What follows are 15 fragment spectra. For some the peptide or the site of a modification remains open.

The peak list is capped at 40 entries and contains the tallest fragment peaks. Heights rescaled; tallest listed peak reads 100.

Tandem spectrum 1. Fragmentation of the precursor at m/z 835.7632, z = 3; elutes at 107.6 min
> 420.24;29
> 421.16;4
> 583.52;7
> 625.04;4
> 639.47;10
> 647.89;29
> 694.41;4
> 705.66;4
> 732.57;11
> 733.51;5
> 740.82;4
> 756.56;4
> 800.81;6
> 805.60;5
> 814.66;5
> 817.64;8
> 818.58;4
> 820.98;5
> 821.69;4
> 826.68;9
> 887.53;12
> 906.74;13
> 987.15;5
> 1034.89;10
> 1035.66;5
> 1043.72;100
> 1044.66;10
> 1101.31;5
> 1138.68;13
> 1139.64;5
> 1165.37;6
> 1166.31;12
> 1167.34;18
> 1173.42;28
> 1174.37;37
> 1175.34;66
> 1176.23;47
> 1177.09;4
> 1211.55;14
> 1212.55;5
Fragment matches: y4+ at 732.57, y7++ +NYR at 583.52, y8++ +E at 647.89, y9++ +D at 705.66, y10++ +A at 740.82, y13++ +PFS at 906.74, y15++ +NC[Carbamidomethyl] at 1043.72, b1+ +[TMTpro]-N[Deamidated] at 420.24, b3+ +NC[Carbamidomethyl] at 694.41, b8+ at 1211.55, b12++ at 887.53, b1+ iso1 at 421.16, y4+ iso1 at 733.51, b8+ iso1 at 1212.55
Putative peptide: [TMTpro]-N[Deamidated]NC[Carbamidomethyl]PFSADENYRPLAK[TMTpro]
ID confidence: strong, 85%
Error: +2.5 ppm
Source protein: Pericentriolar material 1 protein (PCM1, Q15154)
Measured neutral mass: 2504.268 Da

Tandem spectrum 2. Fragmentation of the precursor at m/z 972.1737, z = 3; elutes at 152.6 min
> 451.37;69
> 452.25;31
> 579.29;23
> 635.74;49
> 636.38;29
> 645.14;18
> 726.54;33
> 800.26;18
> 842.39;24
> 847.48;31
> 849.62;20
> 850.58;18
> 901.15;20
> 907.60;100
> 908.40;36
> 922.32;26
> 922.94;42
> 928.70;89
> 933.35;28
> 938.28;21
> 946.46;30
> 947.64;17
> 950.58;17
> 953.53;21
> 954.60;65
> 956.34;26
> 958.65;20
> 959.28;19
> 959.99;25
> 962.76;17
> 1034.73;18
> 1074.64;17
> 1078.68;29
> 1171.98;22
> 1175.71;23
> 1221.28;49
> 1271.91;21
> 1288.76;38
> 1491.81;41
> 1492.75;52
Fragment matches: b5+ at 847.48, b6+ +V at 946.46, b8+ +GA at 1074.64, b9+ +T at 1175.71, b10+ +I at 1288.76, b10++ at 645.14, b11++ +Y at 726.54, b12++ +F at 800.26, b17++ at 1078.68, b19++ +GE at 1171.98, b20++ +V at 1221.28, b21++ +T at 1271.91, b6+ iso1 at 947.64
Putative peptide: [TMTpro]-EGDQIVGATIYFDNLQSGEVTQLL
ID confidence: weak, 60%
Measured neutral mass: 2913.499 Da

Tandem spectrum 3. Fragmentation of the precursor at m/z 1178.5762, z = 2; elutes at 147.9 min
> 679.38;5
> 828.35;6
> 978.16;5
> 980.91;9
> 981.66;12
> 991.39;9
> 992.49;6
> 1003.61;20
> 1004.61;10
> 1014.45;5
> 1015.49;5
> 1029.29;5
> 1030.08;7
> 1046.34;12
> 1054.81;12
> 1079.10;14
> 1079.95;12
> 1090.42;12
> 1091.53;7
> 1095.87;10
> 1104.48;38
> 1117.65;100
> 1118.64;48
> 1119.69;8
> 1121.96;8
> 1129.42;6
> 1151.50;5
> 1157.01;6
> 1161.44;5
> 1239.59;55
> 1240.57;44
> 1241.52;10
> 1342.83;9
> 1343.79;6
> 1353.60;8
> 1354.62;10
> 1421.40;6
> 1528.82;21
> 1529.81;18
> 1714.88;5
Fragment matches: y7+ at 828.35, y8+ +W at 1014.45, y10+ +PQ at 1239.59, y11+ +N at 1353.60, b6+ at 1003.61, b7+ +N at 1117.65, b9+ +PQ at 1342.83, b10+ +W at 1528.82, b12+ +GE at 1714.88, b6+ iso1 at 1004.61, b7+ iso1 at 1118.64, y10+ iso1 at 1240.57, b9+ iso1 at 1343.79, b10+ iso1 at 1529.81
Putative peptide: [TMTpro]-VIDEELNPQWGETYEVM
ID confidence: strong, 90%
Error: +4.8 ppm
Source protein: Extended synaptotagmin-1 (ESYT1, Q9BSJ8)
Measured neutral mass: 2355.138 Da
Specificity: one end was not made by the enzyme

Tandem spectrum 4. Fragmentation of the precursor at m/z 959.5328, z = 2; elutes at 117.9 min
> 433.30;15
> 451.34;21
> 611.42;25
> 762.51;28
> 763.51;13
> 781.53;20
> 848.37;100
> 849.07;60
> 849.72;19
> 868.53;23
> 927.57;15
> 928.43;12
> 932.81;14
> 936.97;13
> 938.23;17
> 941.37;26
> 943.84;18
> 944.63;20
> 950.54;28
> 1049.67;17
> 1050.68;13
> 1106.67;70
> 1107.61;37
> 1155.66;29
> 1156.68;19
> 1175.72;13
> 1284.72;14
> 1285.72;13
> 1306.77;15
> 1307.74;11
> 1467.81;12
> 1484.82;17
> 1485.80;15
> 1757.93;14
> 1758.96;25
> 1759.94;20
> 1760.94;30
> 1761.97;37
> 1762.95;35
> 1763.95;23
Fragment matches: y1+ +K[TMTpro] at 451.34, y2+ +C[Carbamidomethyl] at 611.42, y4+ +GL at 781.53, y5+ +S at 868.53, y8+ +SLS at 1155.66, y9+ +E at 1284.72, y11+ +SL at 1484.82, b1+ +[TMTpro]-Q at 433.30, b4+ +SLE at 762.51, b7+ +SLS at 1049.67, b10+ +SGL at 1306.77, y11-NH3+ at 1467.81, b6-H2O+ at 944.63, b9-H2O+ at 1175.72, y8+ iso1 at 1156.68, y9+ iso1 at 1285.72, b10+ iso1 at 1307.74, y11+ iso1 at 1485.80
Putative peptide: [TMTpro]-QSLESLSSGLC[Carbamidomethyl]K[TMTpro] with an M+1 precursor
ID confidence: very strong, 99%
Source protein: Lysine-specific demethylase 3B (KDM3B, Q7LBC6)
Measured neutral mass: 1917.051 Da (M+1 peak)

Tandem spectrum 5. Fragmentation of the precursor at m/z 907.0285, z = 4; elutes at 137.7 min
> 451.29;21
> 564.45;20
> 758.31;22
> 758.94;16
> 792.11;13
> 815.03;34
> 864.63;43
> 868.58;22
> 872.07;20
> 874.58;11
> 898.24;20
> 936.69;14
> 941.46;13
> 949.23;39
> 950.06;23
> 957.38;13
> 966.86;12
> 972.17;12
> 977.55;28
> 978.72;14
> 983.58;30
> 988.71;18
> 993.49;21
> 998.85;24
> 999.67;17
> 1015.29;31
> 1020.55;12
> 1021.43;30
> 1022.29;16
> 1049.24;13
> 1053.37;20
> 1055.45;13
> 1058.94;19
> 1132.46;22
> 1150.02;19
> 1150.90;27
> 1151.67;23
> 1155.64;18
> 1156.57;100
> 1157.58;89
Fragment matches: y1+ +K[TMTpro] at 451.29, y2+ +L at 564.45, y8++ at 792.11, y11++ +SNL at 949.23, y12++ +V at 998.85, y13++ +L at 1055.45, b7++ at 758.31, b8++ +L at 815.03, b9++ +V at 864.63, y5-H2O+ at 874.58, y6+ or b12++ at 1021.43
Putative peptide: [TMTpro]-YK[TMTpro]QETEQLVSNLK[TMTpro]EENTLLK[TMTpro] with an M+1 precursor
ID confidence: weak, 55%
Other contenders: [TMTpro]-YK[TMTpro]QETEQLVSN[Deamidated]LK[TMTpro]EENTLLK[TMTpro] (very weak, 20%); [TMTpro]-YK[TMTpro]QETEQLVSNLK[TMTpro]EEN[Deamidated]TLLK[TMTpro] (very weak, 5%)
Measured neutral mass: 3624.085 Da (M+1 peak)

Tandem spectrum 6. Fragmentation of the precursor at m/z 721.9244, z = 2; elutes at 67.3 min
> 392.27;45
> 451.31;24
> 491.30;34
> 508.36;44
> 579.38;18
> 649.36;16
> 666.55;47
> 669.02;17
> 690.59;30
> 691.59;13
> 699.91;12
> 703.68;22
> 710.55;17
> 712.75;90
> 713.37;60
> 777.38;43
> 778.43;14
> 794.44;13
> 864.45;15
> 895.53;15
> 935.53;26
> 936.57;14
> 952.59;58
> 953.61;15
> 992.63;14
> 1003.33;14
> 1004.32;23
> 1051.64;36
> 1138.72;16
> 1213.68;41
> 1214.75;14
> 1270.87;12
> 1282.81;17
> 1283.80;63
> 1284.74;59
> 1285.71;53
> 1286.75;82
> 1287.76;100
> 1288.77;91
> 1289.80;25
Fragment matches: y1+ +K[TMTpro] at 451.31, y2+ +G at 508.36, y3+ +A at 579.38, y4+ +S at 666.55, y5+ +Q at 794.44, y6+ +T at 895.53, y7+ +G at 952.59, y8+ +V at 1051.64, b1+ +[TMTpro]-S at 392.27, b2+ +V at 491.30, b4+ +GT at 649.36, b5+ +Q at 777.38, b6+ +S at 864.45, b7+ +A at 935.53, b8+ +G at 992.63, precursor-H2O++ at 712.75, b5+ iso1 at 778.43, b7+ iso1 at 936.57, y7+ iso1 at 953.61
Putative peptide: [TMTpro]-SVGTQSAGK[TMTpro]
ID confidence: very strong, 99%
Error: -3.0 ppm
Source protein: E3 SUMO-protein ligase RanBP2 (RANBP2, P49792)
Measured neutral mass: 1441.834 Da
Specificity: one end was not made by the enzyme

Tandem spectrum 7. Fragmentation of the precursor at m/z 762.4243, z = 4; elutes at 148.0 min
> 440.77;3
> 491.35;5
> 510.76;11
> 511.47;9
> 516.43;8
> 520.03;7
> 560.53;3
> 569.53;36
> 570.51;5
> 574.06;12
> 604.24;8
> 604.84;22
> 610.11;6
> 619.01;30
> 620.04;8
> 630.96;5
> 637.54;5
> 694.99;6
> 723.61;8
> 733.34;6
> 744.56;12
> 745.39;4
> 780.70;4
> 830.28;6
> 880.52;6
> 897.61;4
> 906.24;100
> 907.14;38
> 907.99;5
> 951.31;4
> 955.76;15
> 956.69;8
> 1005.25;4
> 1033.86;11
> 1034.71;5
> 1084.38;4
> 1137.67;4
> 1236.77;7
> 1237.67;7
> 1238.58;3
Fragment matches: y7++ at 516.43, y8++ +D at 574.06, y10++ +EL at 694.99, y11++ +V at 744.56, y14++ +PIL at 906.24, y15++ +V at 955.76, y16++ +V at 1005.25, y17++ +G at 1033.86, y18++ +T at 1084.38, b2+ +[TMTpro]-GE at 491.35, b4+ +EL at 733.34, b5+ +F at 880.52, b8+ +TGV at 1137.67, b8++ at 569.53, b9+ +V at 1236.77, b9++ at 619.01, b12++ +PIL at 780.70, b13++ +V at 830.28, b15++ +EL at 951.31, b9+ iso1 at 1237.67
Putative peptide: [TMTpro]-GEELFTGVVPILVELDGDVN[Deamidated]GHK[TMTpro]
ID confidence: strong, 85%
Error: +5.3 ppm
Source protein: Green fluorescent protein (GFP, P42212)
Measured neutral mass: 3045.668 Da

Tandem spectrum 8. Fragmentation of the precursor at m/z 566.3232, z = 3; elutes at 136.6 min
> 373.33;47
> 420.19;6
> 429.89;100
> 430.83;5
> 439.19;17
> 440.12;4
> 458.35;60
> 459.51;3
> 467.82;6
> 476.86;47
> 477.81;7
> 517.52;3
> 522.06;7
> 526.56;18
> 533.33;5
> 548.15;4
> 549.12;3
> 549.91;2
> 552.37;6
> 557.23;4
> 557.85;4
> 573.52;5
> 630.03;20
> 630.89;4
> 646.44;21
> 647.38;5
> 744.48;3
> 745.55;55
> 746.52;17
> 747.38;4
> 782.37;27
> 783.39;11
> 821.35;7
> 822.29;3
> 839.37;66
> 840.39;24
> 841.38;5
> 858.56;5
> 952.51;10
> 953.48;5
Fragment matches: y3+ +TYR at 439.19, y4+ +I at 552.37, y6+ +N[Deamidated]D at 782.37, y7+ +G at 839.37, y8+ +I at 952.51, y8++ at 476.86, y9++ +V at 526.56, b2+ +[TMTpro]-DI at 533.33, b3+ +I at 646.44, b4+ +V at 745.55, b4++ at 373.33, b5+ +I at 858.56, b5++ at 429.89, b6++ +G at 458.35, b8++ +N[Deamidated]D at 573.52, b9++ +I at 630.03, y7-H2O+ at 821.35, y3+ iso1 at 440.12, b3+ iso1 at 647.38, b4+ iso1 at 746.52, y6+ iso1 at 783.39, y7-H2O+ iso1 at 822.29, y7+ iso1 at 840.39, y8+ iso1 at 953.48
Putative peptide: [TMTpro]-DIIVIGN[Deamidated]DITYR
ID confidence: strong, 95%
Error: +6.5 ppm
Source protein: Acetyl-CoA carboxylase 1 (ACACA, Q13085)
Measured neutral mass: 1695.948 Da

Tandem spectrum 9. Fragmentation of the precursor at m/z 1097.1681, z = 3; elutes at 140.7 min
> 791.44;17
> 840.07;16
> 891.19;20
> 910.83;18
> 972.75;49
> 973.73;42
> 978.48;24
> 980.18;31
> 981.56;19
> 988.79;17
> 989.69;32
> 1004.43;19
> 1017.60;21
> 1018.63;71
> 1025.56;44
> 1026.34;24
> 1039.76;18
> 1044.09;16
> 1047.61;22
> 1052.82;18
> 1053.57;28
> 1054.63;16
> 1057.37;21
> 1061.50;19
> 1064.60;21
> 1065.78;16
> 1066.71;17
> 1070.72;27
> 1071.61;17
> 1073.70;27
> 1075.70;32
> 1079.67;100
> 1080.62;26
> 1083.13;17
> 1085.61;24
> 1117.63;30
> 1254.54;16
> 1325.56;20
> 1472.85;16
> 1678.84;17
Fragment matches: y8+ at 978.48, y10+ +FE at 1254.54, y11+ +A at 1325.56, b6+ at 1004.43, b7+ +L at 1117.63, b12+ at 1678.84, b16++ at 1018.63, b17-H2O++ at 1083.13
Putative peptide: [TMTpro]-QEEEALLSEMDVTGQAFEDMQEQN[Deamidated]GR
ID confidence: moderate, 70%
Other contenders: [TMTpro]-QEEEALLSEMDVTGQAFEDMQEQ[Deamidated]NGR (very weak, 10%); [TMTpro]-QEEEALLSEMDVTGQAFEDMQ[Deamidated]EQNGR (very weak, 10%)
The fragments leave the site open.
Source protein: E3 ubiquitin-protein ligase BRE1B (RNF40, O75150)
Measured neutral mass: 3288.482 Da

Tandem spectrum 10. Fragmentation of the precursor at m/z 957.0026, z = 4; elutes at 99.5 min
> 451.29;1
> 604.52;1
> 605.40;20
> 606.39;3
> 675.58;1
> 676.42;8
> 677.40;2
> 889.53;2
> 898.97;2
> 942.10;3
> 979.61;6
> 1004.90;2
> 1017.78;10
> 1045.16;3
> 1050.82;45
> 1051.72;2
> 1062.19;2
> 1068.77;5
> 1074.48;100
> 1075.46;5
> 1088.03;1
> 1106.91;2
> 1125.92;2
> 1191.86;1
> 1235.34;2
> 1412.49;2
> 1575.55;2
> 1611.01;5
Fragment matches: y3+ +PGK[TMTpro] at 605.40, y4+ +A at 676.42, b20+++ at 942.10, b21+++ +I at 979.61, b22+++ +N at 1017.78, b23+++ +V at 1050.82, b24++ +A at 1611.01, b24+++ at 1074.48, y3+ iso1 at 606.39, y4+ iso1 at 677.40
Putative peptide: [TMTpro]-N[Deamidated]HK[TMTpro]EEM[Oxidation]SQLTGQNSGDVNVEINVAPGK[TMTpro]
ID confidence: very weak, 35%
Other contenders: [TMTpro]-NHK[TMTpro]EEM[Oxidation]SQ[Deamidated]LTGQNSGDVNVEINVAPGK[TMTpro] (very weak, 15%); [TMTpro]-NHK[TMTpro]EEM[Oxidation]SQLTGQN[Deamidated]SGDVNVEINVAPGK[TMTpro] (very weak, 15%); [TMTpro]-NHK[TMTpro]EEM[Oxidation]SQLTGQ[Deamidated]NSGDVNVEINVAPGK[TMTpro] (very weak, 15%)
The fragments leave the site open.
Measured neutral mass: 3823.981 Da

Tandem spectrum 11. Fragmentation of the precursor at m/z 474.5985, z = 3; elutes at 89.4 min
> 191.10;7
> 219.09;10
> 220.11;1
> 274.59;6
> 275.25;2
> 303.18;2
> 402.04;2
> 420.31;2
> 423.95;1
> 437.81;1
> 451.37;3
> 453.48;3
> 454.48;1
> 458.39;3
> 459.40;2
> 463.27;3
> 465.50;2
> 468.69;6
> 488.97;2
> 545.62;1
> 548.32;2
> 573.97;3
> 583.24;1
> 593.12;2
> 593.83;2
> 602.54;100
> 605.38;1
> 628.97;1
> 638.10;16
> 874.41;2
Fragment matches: y1+ +K[TMTpro] at 451.37, y2+ +P at 548.32, y2++ at 274.59, y3++ +G at 303.18, y5++ +FS at 420.31, y6++ +H at 488.97, y8++ +GL at 573.97, y9++ +G at 602.54, y10++ +A at 638.10, b2+ +FA at 219.09, b9+ at 874.41, a2+ at 191.10, precursor-H2O+++ at 468.69
Putative peptide: FAGGLHFSGPK[TMTpro]
ID confidence: very strong, 99%
Error: -3.6 ppm
Source protein: Neuroblast differentiation-associated protein AHNAK (AHNAK, Q09666)
Measured neutral mass: 1420.774 Da

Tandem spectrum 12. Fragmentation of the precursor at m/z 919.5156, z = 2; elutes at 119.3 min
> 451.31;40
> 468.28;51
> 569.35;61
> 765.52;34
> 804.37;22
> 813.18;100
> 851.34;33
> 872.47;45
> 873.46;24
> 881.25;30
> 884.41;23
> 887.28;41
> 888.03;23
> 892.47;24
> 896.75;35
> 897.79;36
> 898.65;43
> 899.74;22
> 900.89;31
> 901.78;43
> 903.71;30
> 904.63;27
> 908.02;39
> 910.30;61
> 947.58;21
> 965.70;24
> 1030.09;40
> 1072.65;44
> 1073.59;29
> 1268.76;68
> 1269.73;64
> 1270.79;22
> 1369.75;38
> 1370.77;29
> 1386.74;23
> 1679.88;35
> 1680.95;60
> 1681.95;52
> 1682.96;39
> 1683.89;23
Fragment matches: y1+ +K[TMTpro] at 451.31, y4+ +YEE at 872.47, y6+ +SI at 1072.65, y8+ +PV at 1268.76, y9+ +T at 1369.75, b1+ +[TMTpro]-Y at 468.28, b2+ +T at 569.35, b4+ +PV at 765.52, b6+ +SI at 965.70, b9+ +YEE at 1386.74, b6-H2O+ at 947.58, precursor-H2O++ at 910.30, y4+ iso1 at 873.46, y6+ iso1 at 1073.59, y8+ iso1 at 1269.73, y9+ iso1 at 1370.77
Putative peptide: [TMTpro]-YTPVSIYEEK[TMTpro] with an M+1 precursor
ID confidence: very strong, 99%
Source protein: Cysteine-rich protein 2-binding protein (KAT14, Q9H8E8)
Measured neutral mass: 1837.017 Da (M+1 peak)

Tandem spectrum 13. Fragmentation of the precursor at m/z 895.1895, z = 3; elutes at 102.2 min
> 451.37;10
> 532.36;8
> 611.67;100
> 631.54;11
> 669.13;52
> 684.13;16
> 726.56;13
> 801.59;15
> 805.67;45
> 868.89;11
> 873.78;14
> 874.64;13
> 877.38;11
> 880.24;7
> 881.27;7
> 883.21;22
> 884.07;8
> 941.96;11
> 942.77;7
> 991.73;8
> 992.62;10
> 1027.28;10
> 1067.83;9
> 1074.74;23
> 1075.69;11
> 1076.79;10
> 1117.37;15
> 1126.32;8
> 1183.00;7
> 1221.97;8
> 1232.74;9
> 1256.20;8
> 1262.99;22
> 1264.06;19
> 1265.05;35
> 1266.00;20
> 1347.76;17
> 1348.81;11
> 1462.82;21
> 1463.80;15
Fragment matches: y1+ +K[TMTpro] at 451.37, y4+ +ALK[TMTpro] at 1067.83, y6+ +GP at 1221.97, y6++ at 611.67, y7++ +D at 669.13, y8++ +N[Deamidated] at 726.56, y10++ +GT at 805.67, y13++ +TGD at 941.96, y14++ +V at 991.73, y15++ +A at 1027.28, y17++ +VV at 1126.32, b2+ +[TMTpro]-QV at 532.36, b3+ +V at 631.54, b5+ +AV at 801.59, b8+ +TGD at 1074.74, b10+ +GT at 1232.74, b11+ +N[Deamidated] at 1347.76, b12+ +D at 1462.82, b17++ or y17-H2O++ at 1117.37, b8+ iso1 at 1075.69, b11+ iso1 at 1348.81, b12+ iso1 at 1463.80
Putative peptide: [TMTpro]-QVVAVTGDGTN[Deamidated]DGPALK[TMTpro]K[TMTpro]
ID confidence: very strong, 98%
Error: +3.5 ppm
Measured neutral mass: 2682.547 Da

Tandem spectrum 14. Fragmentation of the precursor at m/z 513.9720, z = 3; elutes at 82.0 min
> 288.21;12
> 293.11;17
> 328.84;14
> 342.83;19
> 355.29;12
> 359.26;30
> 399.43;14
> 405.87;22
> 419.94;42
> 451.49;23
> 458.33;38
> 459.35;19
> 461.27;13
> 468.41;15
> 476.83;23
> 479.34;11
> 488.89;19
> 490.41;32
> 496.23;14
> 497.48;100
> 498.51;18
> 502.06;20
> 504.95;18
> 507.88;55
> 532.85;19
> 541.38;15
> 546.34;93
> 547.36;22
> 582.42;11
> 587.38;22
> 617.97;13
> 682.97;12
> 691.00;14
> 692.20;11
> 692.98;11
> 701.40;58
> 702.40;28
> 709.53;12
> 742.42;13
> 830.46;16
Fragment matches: y6+ at 701.40, y7+ +E at 830.46, y8++ +Y at 497.48, y9++ +A at 532.85, b3+ +[TMTpro]-LGA at 546.34, b4+ +Y at 709.53, b5++ +E at 419.94, b10++ at 682.97, precursor-H2O+++ at 507.88, b3+ iso1 at 547.36, y6+ iso1 at 702.40
Putative peptide: [TMTpro]-LGAYELVTGRR with an M+1 precursor
ID confidence: strong, 90%
Source protein: AT-rich interactive domain-containing protein 5A (ARID5A, Q03989)
Measured neutral mass: 1538.894 Da (M+1 peak)

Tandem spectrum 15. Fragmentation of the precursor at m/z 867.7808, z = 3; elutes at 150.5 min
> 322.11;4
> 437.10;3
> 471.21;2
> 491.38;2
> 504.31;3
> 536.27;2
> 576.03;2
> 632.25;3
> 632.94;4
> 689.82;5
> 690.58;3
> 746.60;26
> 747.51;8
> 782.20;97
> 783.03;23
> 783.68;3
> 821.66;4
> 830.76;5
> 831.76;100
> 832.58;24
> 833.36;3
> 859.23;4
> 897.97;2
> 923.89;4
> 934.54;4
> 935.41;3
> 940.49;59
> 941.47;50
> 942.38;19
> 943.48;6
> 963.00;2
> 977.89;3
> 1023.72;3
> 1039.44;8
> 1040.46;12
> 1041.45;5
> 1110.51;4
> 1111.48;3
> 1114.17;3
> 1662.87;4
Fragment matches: y2+ +FR at 322.11, y3+ +N[Deamidated] at 437.10, y4+ +V at 536.27, y7+ +PFC[Carbamidomethyl] at 940.49, y8+ +V at 1039.44, y9+ +A at 1110.51, b1+ +[TMTpro]-W at 491.38, b4+ +TQT at 821.66, b5+ +L at 934.54, b9++ at 689.82, b10++ +L at 746.60, b11++ +A at 782.20, b12++ +V at 831.76, b5+ iso1 at 935.41, y9+ iso1 at 1111.48
Putative peptide: [TMTpro]-WTQTLSELDLAVPFC[Carbamidomethyl]VN[Deamidated]FR
ID confidence: very strong, 98%
Error: -2.5 ppm
Source protein: Nuclear migration protein nudC (NUDC, Q9Y266)
Measured neutral mass: 2600.321 Da

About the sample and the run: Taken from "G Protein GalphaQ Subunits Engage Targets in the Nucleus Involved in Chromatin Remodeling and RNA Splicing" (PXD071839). Species sampled: Homo sapiens. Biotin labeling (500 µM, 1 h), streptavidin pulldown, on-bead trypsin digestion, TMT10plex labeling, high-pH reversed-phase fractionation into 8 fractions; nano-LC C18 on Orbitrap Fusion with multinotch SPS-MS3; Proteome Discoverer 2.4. Sample details: strain: HEK293A; material: cells; extract: streptavidin pulldown of biotinylated proteins; multiplexed conditions: Galphaq(Q209L)-TurboID, Galphaq(wild type)-TurboID, TurboID-CaaX control. The proteins were cleaved with trypsin. The mass spectrometer used was Orbitrap Fusion, with CID as the fragmentation method. Low-resolution MS/MS; allow 0.5 m/z on fragment masses.